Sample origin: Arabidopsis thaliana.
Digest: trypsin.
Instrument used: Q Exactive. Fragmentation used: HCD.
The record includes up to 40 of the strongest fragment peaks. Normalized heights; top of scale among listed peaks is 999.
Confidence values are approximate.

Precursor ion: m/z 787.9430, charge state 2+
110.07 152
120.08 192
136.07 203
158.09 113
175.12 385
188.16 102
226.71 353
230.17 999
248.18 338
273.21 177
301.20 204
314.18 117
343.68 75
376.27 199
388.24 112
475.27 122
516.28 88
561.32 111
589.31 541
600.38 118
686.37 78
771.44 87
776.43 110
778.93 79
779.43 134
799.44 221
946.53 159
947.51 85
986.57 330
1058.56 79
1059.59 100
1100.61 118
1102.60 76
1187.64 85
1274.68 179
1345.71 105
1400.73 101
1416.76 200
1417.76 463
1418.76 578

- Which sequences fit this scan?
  {"(tmt)-ASSNPLFLGGAGVR": 0.99}

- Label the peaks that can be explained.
  175.12 -> y1, 516.28 -> y6, 776.43 -> y8, 986.57 -> y10, 1100.61 -> y11, 1187.64 -> y12, 1274.68 -> y13, 301.20 -> b1, 388.24 -> b2, 475.27 -> b3, 589.31 -> b4, 686.37 -> b5, 799.44 -> b6, 946.53 -> b7, 1059.59 -> b8, 1400.73 -> b13, 158.09 -> y1-NH3, 314.18 -> y3-NH3, 273.21 -> a1, 561.32 -> a4, 771.44 -> a6, 778.93 -> precursor-H2O 2+, 779.43 -> precursor-NH3 2+, 120.08 -> imm. F, 230.17 -> tag ion